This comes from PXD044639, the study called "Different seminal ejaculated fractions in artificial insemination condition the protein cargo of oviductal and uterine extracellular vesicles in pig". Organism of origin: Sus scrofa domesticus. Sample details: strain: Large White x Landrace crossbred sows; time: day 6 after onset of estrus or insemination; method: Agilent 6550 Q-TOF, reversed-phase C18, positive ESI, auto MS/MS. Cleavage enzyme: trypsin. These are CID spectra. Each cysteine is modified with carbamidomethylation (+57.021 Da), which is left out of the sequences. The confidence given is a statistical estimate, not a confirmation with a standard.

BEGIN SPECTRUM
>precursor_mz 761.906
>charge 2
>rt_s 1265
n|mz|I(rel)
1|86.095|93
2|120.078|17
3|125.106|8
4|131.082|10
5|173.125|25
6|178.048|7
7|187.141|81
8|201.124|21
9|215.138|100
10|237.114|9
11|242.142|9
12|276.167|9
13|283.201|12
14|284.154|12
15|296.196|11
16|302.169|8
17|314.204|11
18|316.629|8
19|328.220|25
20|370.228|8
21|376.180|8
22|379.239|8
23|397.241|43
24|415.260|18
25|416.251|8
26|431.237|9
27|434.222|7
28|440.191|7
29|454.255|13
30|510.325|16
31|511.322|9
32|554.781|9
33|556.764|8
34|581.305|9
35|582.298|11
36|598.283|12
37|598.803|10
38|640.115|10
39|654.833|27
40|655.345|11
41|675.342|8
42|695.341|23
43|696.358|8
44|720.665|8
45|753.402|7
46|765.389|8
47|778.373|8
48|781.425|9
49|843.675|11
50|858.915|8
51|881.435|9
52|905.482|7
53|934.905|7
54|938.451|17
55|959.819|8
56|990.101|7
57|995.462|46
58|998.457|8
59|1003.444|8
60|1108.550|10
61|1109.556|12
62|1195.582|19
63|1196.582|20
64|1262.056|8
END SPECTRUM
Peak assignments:
imm(L/I) 86.095
imm(F) 120.078
a2 187.141
int. LS 201.124
b2 215.138
y2 276.167
int. LLS-H2O 296.196
int. LLS 314.204
b3 328.220
b4-H2O 397.241
b4 415.260
b5-H2O 510.325
y10 2+ 554.781
y5 581.305
y12 2+ 654.833
y6 695.341
precursor-NH3 2+ 753.402
y7 881.435
y8 938.451
y9 995.462
y10 1108.550
y10 13C 1109.556
y11 1195.582
y11 13C 1196.582
Peptide matches:
1. TLLSIGGWNFGTSR[Methyl], 85%
Chemical formula: C69H107N19O20
Theoretical neutral mass: 1521.7940 Da
Matched intensity: 64%
Bonds covered: 9 of 13
Precursor neutral mass: 1521.797 Da